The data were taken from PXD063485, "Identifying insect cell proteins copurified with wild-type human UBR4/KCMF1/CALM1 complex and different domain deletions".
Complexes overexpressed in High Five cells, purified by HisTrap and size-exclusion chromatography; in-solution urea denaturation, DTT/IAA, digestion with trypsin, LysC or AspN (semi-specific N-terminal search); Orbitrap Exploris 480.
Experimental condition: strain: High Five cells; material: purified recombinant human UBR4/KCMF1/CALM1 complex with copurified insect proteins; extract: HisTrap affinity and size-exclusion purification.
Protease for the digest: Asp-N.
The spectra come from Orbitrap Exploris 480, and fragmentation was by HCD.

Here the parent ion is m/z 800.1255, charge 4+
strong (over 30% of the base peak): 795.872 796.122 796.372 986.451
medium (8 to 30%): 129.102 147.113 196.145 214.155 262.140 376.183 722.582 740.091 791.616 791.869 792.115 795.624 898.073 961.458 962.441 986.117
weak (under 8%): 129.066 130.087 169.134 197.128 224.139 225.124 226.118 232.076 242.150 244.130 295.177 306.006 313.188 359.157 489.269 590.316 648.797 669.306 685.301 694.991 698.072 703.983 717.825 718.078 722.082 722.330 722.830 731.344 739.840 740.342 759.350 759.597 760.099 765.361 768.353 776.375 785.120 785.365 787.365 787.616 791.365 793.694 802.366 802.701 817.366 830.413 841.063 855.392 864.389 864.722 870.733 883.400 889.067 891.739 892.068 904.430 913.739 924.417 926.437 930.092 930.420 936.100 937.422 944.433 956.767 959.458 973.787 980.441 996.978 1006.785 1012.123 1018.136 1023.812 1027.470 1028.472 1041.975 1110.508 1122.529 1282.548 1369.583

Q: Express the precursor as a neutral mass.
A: Mass (neutral) 3196.473 Da, computed as (m/z − 1.00728) × 4.

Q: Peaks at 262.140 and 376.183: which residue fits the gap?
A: The distance between the peaks is 114.043, which fits the residue mass of asparagine (N), 114.043.

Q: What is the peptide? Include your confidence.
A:
1. QIAPHMTRQFQSRC[Carbamidomethyl]PTC[Carbamidomethyl]HGQGETINDK: 99%

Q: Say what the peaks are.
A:
* 129.102 = y1-H2O
* 130.087 = y1-NH3
* 147.113 = y1
* 214.155 = a2
* 224.139 = b2-H2O
* 225.124 = b2-NH3
* 242.150 = b2
* 244.130 = y2-H2O
* 262.140 = y2
* 295.177 = b3-H2O
* 313.188 = b3
* 359.157 = y3-NH3
* 376.183 = y3
* 489.269 = y4
* 590.316 = y5
* 722.082 = y24 4+
* 722.330 = y24 4+ M+1
* 722.582 = y24 4+ M+2
* 722.830 = y24 4+ M+3
* 739.840 = y25 4+
* 740.091 = y25 4+ M+1
* 740.342 = y25 4+ M+2
* 759.350 = y7-NH3
* 765.361 = b19 3+
* 776.375 = y7
* 795.624 = p-H2O 4+
* 795.872 = p-NH3 4+
* 796.122 = p-NH3 4+ M+1
* 796.372 = p-NH3 4+ M+2
* 904.430 = y8
* 930.092 = y23 3+
* 930.420 = y16 2+
* 944.433 = y9-NH3
* 961.458 = y9
* 962.441 = y24 3+
* 986.117 = y25 3+
* 986.451 = y25 3+ M+1
* 1023.812 = y26 3+
* 1041.975 = b17-NH3 2+
* 1110.508 = b18-NH3 2+